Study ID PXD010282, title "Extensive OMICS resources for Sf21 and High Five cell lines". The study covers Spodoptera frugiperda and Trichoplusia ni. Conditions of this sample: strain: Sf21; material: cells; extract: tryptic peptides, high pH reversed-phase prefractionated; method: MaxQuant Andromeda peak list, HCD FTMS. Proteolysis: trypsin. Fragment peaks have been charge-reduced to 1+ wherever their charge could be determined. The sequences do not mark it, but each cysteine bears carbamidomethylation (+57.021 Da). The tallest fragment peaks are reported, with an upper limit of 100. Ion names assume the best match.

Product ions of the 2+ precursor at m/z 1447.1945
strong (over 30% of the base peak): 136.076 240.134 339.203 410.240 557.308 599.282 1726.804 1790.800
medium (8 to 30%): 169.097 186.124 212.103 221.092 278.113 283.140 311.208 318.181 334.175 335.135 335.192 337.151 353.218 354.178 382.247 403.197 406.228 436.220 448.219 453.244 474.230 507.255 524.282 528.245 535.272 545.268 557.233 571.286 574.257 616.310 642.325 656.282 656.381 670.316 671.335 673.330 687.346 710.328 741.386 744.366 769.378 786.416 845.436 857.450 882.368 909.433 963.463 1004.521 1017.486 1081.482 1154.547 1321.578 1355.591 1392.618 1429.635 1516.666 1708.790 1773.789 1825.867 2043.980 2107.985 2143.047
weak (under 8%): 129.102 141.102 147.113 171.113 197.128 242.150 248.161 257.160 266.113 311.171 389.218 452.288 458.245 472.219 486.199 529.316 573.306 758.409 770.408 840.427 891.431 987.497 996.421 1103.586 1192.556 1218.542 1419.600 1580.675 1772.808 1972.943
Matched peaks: y1-H2O at 129.102, Y immonium at 136.076, y1 at 147.113, b2 at 171.113, internal PAA at 240.134, internal AAV at 242.150, y2 at 248.161, internal NPA at 283.140, internal VAF at 318.181, b3 at 334.175, internal GYN at 335.135, y3 at 335.192, internal PAAV at 339.203, internal NPAA at 354.178, internal AVAF at 389.218, y4 at 406.228, internal PAAVA at 410.240, b4 at 448.219, b5-NH3 at 528.245, y5 at 535.272, b5 at 545.268, internal PAAVAF at 557.308, b6-NH3 at 599.282, b6 at 616.310, b7-NH3 at 670.316, b7 at 687.346, internal PISGW[Dioxidation]H at 710.328, b8 at 786.416, b9-NH3 at 840.427, y8-CH4SO at 845.436, b9 at 857.450, y8-H2O at 891.431, y8 at 909.433, b10-NH3 at 987.497, b10 at 1004.521, y10-CH4SO at 1017.486, y10 at 1081.482, b11 at 1103.586, y11-CH4SO at 1154.547, y11 at 1218.542, y13-CH4SO at 1429.635, y14-CH4SO at 1516.666, y14 at 1580.675, y16-CH4SO at 1726.804, y16-NH3 at 1773.789, y16 at 1790.800, y17-CH4SO at 1825.867, y18-CH4SO at 1972.943, y19-CH4SO at 2043.980, y19 at 2107.985, y20-CH4SO at 2143.047
Proposed peptide: IGYNPAAVAFVPISGW[Dioxidation]HGDNM[Oxidation]LEASTK
Est. probability: 85%
Could also be: n/a
PTMs: dioxidation on W16 and oxidation on M21
Chemical formula: C129H193N33O41S
Error: -0.3 ppm
Explained intensity: 63%
Bond coverage: 19 of 26
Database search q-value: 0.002
Measured neutral mass: 2892.374 Da